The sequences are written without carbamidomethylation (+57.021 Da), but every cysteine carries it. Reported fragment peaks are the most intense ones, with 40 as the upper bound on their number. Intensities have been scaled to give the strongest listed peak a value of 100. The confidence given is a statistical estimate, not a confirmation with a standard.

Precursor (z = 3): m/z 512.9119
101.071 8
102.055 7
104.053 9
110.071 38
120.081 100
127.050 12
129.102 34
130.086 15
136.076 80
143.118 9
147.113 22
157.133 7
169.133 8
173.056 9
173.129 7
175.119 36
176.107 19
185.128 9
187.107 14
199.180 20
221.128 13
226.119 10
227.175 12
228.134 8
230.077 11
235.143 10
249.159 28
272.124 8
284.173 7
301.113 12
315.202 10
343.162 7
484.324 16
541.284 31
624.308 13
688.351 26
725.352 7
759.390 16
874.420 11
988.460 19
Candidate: FTDGFMIHSGQ(+0.98)PAK
Confidence: 0.35
Other possibilities: FTDGFMIHSGQPAK selected as M+1 - 0.05; something else - 0.60
Deamidation and a 13C precursor both add about 1 Da.
Interpreted peaks (top candidate): 104.053 = imm(M); 110.071 = imm(H); 120.081 = imm(F); 129.102 = y1-H2O; 130.086 = y1-NH3; 147.113 = y1; 221.128 = a2; 315.202 = y3; 725.352 = y7

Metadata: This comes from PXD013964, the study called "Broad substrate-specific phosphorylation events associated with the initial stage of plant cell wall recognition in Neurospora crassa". Organism: Neurospora crassa. Sample conditions: strain: FGSC 2489; genotype: wild type; medium: Vogel's salts, pre-grown on 2% sucrose; treatment: glucomannodextrins; dose: 2 mM; time: 2 minute. Digestion was done with trypsin. Instrument = Q Exactive.